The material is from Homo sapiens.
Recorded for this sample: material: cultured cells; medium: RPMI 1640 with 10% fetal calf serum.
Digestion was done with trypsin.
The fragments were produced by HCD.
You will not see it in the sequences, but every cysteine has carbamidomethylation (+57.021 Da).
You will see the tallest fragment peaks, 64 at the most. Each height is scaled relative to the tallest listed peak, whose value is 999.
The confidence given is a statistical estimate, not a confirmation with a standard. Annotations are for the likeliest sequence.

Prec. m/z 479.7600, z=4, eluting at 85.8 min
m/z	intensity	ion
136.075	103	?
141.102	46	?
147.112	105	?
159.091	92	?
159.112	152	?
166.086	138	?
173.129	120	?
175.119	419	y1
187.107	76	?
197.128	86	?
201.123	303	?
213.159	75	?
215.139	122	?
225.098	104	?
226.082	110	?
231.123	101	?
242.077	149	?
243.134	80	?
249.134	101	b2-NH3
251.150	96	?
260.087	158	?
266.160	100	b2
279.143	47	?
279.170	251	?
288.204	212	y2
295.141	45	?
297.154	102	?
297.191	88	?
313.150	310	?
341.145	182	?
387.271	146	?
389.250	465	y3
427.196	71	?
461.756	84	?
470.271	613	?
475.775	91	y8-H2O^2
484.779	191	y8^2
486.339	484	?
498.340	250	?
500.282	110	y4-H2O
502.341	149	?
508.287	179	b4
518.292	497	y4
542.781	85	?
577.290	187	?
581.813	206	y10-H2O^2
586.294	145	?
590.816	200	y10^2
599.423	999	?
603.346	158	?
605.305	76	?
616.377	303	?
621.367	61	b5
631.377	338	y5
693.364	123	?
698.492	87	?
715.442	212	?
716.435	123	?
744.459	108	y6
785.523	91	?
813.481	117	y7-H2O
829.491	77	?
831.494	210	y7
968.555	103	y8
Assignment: KHLEIN[Deamidated]PDHSIIETLR (confidence 55%) or KHLEINPDHSIIETLR picked at isotope +1 (confidence 45%)
The extra dalton could be deamidation or an isotope peak.
Source protein: Heat shock protein HSP 90-alpha (HSP90AA1, P07900)
Species: Homo sapiens
Measured neutral mass: 1915.011 Da